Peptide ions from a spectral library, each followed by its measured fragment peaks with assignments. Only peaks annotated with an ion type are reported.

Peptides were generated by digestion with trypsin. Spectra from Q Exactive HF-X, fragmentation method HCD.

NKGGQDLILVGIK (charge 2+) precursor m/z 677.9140
[101.073]=13 "imm. Q"
[129.104]=100 "y1-H2O"
[130.088]=15 "y1-NH3"
[147.115]=41 "y1"
[226.121]=48 "b2-NH3"
[243.149]=25 "b2"
[317.222]=34 "y3"
[416.291]=15 "y4"
[529.377]=15 "y5"
[620.893]=22 "y12++"
[669.407]=27 "prec-NH3++"
[1055.663]=17 "y10"
[1112.681]=70 "y11"
Confidence: 0.99